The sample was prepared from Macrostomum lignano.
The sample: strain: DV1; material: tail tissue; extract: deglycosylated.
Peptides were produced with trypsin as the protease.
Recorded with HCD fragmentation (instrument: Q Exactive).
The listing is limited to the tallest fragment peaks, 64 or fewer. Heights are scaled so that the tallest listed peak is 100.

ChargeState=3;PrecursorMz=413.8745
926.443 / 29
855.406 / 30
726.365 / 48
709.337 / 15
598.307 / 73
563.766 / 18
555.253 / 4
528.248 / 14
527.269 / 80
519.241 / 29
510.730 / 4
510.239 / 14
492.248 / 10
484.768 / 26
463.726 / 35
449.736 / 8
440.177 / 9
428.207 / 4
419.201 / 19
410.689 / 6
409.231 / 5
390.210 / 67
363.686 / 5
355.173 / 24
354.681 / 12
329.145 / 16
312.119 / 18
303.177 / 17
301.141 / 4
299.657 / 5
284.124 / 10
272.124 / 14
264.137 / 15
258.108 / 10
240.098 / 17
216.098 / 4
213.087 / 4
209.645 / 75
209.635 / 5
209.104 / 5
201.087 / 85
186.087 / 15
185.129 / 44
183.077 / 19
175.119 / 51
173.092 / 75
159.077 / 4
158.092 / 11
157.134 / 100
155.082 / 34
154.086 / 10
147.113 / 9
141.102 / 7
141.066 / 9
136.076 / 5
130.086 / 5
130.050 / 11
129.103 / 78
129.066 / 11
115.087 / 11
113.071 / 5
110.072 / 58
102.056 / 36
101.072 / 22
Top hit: LAEAEQAHSQR (0.99)
Chemical formula: C50H82N18O19
Calculated monoisotopic mass: 1238.6004 Da
Bond coverage: 10 of 10
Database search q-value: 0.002
Neutral mass: 1238.602 Da
Cleavage: one end was not made by the enzyme
Order not shown by the fragments: none
Interpreted peaks:
| m/z | ion |
|---|---|
| 175.119 | y1 |
| 303.177 | y2 |
| 390.210 | y3 |
| 527.269 | y4 |
| 264.137 | y4 2+ |
| 598.307 | y5 |
| 299.657 | y5 2+ |
| 726.365 | y6 |
| 363.686 | y6 2+ |
| 855.406 | y7 |
| 428.207 | y7 2+ |
| 926.443 | y8 |
| 463.726 | y8 2+ |
| 528.248 | y9 2+ |
| 563.766 | y10 2+ |
| 185.129 | b2 |
| 158.092 | y1-NH3 |
| 510.239 | y4-NH3 |
| 709.337 | y6-NH3 |
| 354.681 | y6-H2O 2+ |
| 355.173 | y6-NH3 2+ |
| 419.201 | y7-H2O 2+ |
| 519.241 | y9-H2O 2+ |
| 555.253 | y10-NH3 2+ |
| 157.134 | a2 |
| 173.092 | internal-AE-CO |
| 183.077 | internal-AE-H2O |
| 201.087 | internal-AE |
| 209.104 | internal-AH |
| 216.098 | internal-SQ |
| 240.098 | internal-EQ-H2O |
| 258.108 | internal-EQ |
| 272.124 | internal-AEA |
| 329.145 | internal-AEQ |
| 101.072 | imm Q |
| 102.056 | imm E |
| 110.072 | imm H |